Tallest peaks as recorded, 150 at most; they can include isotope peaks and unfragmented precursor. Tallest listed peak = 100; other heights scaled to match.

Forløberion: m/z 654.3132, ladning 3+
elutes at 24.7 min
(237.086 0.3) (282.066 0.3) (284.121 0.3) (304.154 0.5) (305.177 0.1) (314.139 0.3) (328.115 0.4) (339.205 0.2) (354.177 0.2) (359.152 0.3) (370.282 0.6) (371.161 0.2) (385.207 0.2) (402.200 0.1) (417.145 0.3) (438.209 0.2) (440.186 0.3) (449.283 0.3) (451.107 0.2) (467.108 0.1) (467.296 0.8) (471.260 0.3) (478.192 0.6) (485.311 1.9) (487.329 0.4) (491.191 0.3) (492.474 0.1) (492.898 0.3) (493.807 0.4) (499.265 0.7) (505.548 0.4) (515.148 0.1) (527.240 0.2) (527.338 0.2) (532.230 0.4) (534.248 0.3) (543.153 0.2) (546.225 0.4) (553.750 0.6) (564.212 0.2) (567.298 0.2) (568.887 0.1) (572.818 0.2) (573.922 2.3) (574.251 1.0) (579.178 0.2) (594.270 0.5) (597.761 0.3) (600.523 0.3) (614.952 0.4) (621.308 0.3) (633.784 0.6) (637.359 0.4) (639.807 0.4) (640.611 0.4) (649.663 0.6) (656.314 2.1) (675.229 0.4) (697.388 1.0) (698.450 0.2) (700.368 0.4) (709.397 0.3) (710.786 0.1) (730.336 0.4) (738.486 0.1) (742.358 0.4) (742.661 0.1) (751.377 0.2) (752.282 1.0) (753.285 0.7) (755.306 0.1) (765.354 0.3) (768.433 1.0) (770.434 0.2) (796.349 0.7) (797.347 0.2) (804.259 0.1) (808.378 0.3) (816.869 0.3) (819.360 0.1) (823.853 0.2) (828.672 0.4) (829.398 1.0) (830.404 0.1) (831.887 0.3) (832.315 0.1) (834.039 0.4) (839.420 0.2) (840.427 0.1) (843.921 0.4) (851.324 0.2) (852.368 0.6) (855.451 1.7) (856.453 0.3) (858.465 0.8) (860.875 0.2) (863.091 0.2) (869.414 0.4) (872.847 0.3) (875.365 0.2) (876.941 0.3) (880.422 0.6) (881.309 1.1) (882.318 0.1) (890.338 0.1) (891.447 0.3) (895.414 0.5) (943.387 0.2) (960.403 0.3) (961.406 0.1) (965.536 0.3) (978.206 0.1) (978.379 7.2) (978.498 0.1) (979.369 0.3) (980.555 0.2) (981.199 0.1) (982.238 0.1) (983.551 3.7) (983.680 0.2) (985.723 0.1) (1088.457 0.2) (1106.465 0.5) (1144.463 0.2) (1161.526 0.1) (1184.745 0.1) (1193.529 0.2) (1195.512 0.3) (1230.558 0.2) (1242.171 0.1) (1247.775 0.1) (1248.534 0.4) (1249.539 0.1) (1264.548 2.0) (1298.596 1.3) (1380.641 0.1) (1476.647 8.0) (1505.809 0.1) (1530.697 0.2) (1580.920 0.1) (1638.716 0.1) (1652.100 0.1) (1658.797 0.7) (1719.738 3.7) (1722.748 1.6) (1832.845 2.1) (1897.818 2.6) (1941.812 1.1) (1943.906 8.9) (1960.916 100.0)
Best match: KIKDPDASKPEDW[Dioxidation]DER [0.80]
Measured neutral mass: 1959.918 Da
Peaks accounted for:
1476.647: y12
978.379: y7
983.551: b9
1719.738: y14
573.922: y14(3+)
1832.845: y15
1264.548: y10
485.311: b4
855.451: b8
829.398: b14(2+)
768.433: b7
697.388: b6
752.282: y5
574.251: y14(3+) 13C
467.296: b4-H2O
753.285: y5 13C
553.750: y8(2+)
370.282: b3
1106.465: y8
328.115: internal DPD
675.229: internal PEDW[Dioxidation]D
965.536: b9-H2O
856.453: b8 13C
1193.529: y9
1088.457: y8-H2O
402.200: internal DASK

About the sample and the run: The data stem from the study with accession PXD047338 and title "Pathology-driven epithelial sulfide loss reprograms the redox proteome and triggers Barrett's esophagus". Sample species: Homo sapiens. The sample: material: esophageal biopsy. Peptides were generated by digestion with trypsin. Acquisition was done on timsTOF Pro 2.